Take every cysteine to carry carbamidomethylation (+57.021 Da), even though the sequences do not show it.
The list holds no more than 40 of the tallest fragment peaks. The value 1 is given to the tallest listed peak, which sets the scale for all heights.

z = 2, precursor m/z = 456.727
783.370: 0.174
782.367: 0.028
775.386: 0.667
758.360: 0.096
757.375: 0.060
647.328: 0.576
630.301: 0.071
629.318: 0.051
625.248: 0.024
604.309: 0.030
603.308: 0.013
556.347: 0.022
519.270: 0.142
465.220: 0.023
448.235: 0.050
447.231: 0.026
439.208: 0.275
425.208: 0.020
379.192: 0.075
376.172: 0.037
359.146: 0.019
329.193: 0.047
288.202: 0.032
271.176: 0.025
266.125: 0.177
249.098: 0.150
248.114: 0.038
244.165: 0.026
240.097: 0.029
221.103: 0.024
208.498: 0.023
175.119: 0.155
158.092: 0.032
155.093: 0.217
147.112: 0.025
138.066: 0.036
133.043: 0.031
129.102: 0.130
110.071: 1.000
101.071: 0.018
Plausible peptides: {"HQQACLR": "firm, 99%"}
Modifications: only the fixed ones | Chemical formula: C36H61N15O11S | Calculated mass: 911.4396 Da | Matched intensity: 71% | Bond coverage: 6 of 6 | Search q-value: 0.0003 | Protein match: Pleckstrin homology domain-containing family A member 5 (PLEKHA5, Q9HAU0) | Organism: Homo sapiens
Peak assignments: 101.071 [Imm-Q]; 110.071 [Imm-H]; 133.043 [Imm-C(cam)]; 158.092 [y1-NH3]; 175.119 [y1]; 248.114 [b2-H2O]; 249.098 [b2-NH3]; 266.125 [b2]; 271.176 [y2-NH3]; 288.202 [y2]; 376.172 [b3-H2O]; 448.235 [y3]; 465.220 [b4]; 519.270 [y4]; 625.248 [b5]; 630.301 [y5-NH3]; 647.328 [y5]; 758.360 [y6-NH3]; 775.386 [y6]

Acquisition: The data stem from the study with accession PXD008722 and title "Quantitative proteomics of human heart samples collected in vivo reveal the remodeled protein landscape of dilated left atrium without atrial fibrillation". Derived from Homo sapiens. The sample: material: right atrium biopsy; clinical group: mitral valve regurgitation; fraction: 10. The proteins underwent trypsin digestion. The fragmentation method was HCD, and the measurements were made on Q Exactive.